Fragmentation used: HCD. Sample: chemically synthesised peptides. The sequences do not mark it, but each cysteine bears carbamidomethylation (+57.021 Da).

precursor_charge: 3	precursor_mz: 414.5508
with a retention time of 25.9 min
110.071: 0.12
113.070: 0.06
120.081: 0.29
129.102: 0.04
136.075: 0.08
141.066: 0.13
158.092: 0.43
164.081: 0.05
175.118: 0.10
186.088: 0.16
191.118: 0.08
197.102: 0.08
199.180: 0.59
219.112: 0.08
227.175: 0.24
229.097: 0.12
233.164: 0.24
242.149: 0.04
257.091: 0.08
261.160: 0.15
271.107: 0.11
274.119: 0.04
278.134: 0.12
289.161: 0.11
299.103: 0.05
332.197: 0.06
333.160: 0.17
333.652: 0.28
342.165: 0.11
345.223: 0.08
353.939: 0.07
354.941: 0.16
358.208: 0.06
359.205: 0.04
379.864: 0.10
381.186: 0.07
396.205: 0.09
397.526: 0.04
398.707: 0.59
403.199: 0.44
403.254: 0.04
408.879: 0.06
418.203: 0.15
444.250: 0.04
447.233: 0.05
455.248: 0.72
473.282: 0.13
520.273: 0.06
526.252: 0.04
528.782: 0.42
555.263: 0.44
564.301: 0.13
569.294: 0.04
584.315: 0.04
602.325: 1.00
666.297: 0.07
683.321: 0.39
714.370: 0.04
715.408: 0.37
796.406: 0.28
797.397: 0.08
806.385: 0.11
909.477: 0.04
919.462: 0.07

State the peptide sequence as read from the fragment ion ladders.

Precursor m/z 414.5508, charge 3+, neutral mass 1240.631 Da.

y-ion series, C-terminus onward, starting at 19.018 (water plus a proton):
y1 175.118: +156.100 = R
y2 289.161: +114.043 = N
y3 418.203: +129.042 = E
y4 555.263: +137.060 = H
y5 683.321: +128.058 = Q
y6 796.406: +113.085 = L/I
y7 909.477: +113.071 = L/I
Difference between MH+ and the last y ion: 332.16 = an unread stretch

We read the b series from the N-terminus, starting from a proton (1.007):
b2 186.088: +185.081 = a gap, perhaps A + N, or G + Q
b3 333.160: +147.072 = F

That gives (185.081 Da)FLLQHENR; these steps do not settle the rest. Leu and Ile weigh the same, so both are written L.

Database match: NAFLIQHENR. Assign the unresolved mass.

NA weighs 185.080, for the gap of 185.081.
Total: 1240.631 Da calculated, 1240.631 Da from the precursor.

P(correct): 99%
Interpreted peaks: 110.071: Imm-H; 120.081: Imm-F; 158.092: a2; 175.118: y1; 186.088: b2; 191.118: int. AF-CO; 219.112: int. AF; 233.164: int. FL-CO; 242.149: int. IQ; 261.160: int. FL; 278.134: y4++; 289.161: y2; 332.197: int. AFL; 333.160: b3; 333.652: y5-NH3++; 342.165: y5++; 398.707: y6++; 408.879: prec-NH3+++; 418.203: y3; 455.248: y7++; 520.273: y8-NH3++; 528.782: y8++; 555.263: y4; 564.301: y9++; 666.297: y5-NH3; 683.321: y5; 796.406: y6; 909.477: y7
Another precursor seems to contribute: LLEQGIR (2+, m/z 414.75): 227.175: b2; 345.223: y3; 473.282: y4; 602.325: y5; 715.408: y6